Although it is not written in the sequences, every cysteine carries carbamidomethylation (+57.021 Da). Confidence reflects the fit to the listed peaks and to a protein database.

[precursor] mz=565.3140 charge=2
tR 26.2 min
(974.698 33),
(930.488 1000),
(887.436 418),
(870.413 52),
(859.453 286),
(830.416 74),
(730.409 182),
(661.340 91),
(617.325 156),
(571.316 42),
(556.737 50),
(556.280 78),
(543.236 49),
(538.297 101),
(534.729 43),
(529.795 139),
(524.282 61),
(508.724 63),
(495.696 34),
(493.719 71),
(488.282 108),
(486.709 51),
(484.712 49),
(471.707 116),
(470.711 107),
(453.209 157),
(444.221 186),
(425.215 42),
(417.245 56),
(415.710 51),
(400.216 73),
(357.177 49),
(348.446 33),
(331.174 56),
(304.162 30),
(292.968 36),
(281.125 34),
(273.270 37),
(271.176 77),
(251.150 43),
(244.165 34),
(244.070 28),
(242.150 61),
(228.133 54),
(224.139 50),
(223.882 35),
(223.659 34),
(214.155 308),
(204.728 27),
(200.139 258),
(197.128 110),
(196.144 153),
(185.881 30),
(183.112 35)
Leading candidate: AKAELEAIER
Confidence: very high
PTMs: none | Elemental formula: C48H84N14O17 | Theoretical neutral mass: 1128.6139 Da | Precursor mass error: -0.4 ppm | Bonds covered: 8 of 9 | Protein: tRNA-intron lyase (CTHT_0069270, G0SHA1) | Order not shown by the fragments: E9-R10
Identified fragments:
y(8) 930.488
y(7) 859.453
b(2) 200.139
y(6) 730.409
y(5) 617.325
y(9)^2 529.795
y(4) 488.282
b(3) 271.176
b(4) 400.216
y(3) 417.245
b(2)-NH3 183.112
y(2) 304.162

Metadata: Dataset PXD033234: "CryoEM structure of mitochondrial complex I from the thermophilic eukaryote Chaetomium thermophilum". Organism(s): Thermochaetoides thermophila. The sample: material: purified mitochondrial complex I. Protease: trypsin. Instrument used: Orbitrap Fusion Lumos. Fragmentation used: HCD.